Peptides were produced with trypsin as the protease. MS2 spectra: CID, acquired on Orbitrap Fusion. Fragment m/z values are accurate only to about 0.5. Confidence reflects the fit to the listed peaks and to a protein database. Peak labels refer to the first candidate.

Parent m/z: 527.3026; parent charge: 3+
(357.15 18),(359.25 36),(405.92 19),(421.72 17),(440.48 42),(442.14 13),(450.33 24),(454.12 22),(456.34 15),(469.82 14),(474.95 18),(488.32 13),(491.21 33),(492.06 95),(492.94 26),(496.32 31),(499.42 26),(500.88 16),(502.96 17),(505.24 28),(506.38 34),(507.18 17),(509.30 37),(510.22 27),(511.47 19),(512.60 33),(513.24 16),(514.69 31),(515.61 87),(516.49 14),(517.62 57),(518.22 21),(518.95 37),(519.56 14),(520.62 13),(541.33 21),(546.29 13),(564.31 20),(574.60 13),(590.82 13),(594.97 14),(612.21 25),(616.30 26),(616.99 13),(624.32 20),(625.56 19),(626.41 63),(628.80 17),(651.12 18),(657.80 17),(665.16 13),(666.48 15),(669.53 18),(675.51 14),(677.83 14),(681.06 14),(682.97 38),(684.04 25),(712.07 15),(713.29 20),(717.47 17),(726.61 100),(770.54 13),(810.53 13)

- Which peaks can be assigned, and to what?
    359.25 y3
  496.32 y4
  624.32 y5
  810.53 y6
  456.34 y7^2
  541.33 y9^2
  590.82 y10^2
  626.41 y11^2
  682.97 y12^2
  726.61 y13^2
  499.42 b5
  669.53 b7
  770.54 b8
  440.48 b12^3

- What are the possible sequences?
  KSLAVGLTWQHPSR
Confidence in the match: 0.90
Runners-up: KSIAVGLTWQHPSR (confidence 0.10)

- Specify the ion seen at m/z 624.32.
  m/z 624.32 is labelled y5, which refers to the last 5 residues (QHPSR), charge 1+.

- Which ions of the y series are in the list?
  y3, y4, y5, y6, y7, y9, y10, y11, y12 and y13.

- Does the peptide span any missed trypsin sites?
  Missed cleavage count: 1; located after K1.